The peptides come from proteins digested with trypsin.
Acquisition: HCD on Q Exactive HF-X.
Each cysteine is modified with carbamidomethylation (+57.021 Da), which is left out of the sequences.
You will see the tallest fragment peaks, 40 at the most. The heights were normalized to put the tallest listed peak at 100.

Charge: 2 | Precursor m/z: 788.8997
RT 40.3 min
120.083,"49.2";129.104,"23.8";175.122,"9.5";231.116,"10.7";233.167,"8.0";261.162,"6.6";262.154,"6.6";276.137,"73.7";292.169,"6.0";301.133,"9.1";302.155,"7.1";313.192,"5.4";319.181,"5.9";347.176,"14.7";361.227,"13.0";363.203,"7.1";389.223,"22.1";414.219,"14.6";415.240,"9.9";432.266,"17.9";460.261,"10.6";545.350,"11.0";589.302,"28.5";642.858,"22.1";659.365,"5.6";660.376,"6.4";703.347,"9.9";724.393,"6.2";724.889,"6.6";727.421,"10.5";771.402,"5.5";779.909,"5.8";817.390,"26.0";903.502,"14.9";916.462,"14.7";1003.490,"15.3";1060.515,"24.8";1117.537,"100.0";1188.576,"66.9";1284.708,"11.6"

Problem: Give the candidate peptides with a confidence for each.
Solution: {"GAFLAGGSVNNPETSR": "99%"}

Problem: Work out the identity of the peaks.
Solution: imm F = 120.083 | y1 = 175.122 | int. FL-CO = 233.167 | int. FL = 261.162 | y2 = 262.154 | b3 = 276.137 | a4 = 361.227 | y3 = 363.203 | b4 = 389.223 | a5 = 432.266 | b5 = 460.261 | y5 = 589.302 | y6 = 703.347 | y7 = 817.390 | y8 = 916.462 | y9 = 1003.490 | y10 = 1060.515 | y11 = 1117.537 | y12 = 1188.576

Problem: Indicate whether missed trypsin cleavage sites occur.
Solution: No missed sites.

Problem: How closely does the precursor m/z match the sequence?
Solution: That is an error of +13.1 ppm, since the calculated m/z is 788.8893.

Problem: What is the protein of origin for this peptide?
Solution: Probable cell division protein WhiA (whiA, A0A2R7ZY59, Carnobacterium divergens), residues 129 to 144; the same sequence is also encoded elsewhere (other genes: 1).

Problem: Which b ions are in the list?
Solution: b3, b4 and b5.